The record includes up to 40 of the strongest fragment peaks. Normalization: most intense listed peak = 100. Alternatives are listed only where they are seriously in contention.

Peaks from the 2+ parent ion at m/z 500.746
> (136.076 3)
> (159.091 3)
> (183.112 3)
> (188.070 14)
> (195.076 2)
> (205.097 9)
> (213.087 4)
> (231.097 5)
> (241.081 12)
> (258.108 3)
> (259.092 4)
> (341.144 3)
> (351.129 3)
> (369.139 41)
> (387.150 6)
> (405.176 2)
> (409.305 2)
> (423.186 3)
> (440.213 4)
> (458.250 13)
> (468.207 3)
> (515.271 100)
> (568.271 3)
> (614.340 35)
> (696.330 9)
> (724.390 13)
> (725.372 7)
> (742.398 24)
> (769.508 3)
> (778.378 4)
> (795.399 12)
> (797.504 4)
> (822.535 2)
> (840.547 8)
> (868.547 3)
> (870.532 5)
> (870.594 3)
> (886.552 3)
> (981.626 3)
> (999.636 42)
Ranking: {"EEQVGPRW": 0.99}
Modified residues: none | Formula: C44H65N13O14 | Theoretical neutral mass: 999.4774 Da | Cleavages seen: 5 of 7 | Order not fixed by the main ion series: P6-R7
Assigned peaks:
W immonium	159.091
y1	205.097
a2	231.097
b2-H2O	241.081
internal EQ	258.108
b2	259.092
b3-H2O	369.139
b3	387.150
y3	458.250
b4-H2O	468.207
y4	515.271
y5	614.340
y6-NH3	725.372
y6	742.398
b7-H2O	778.378

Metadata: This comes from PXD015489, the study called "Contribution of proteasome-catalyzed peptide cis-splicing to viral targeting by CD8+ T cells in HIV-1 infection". Source species: Homo sapiens. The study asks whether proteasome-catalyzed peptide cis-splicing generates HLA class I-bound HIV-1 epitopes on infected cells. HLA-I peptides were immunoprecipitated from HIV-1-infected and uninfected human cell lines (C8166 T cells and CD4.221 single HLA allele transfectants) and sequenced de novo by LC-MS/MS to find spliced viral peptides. Digestion protocol: none (no protease). The experiment used Orbitrap Fusion Lumos as its mass spectrometer.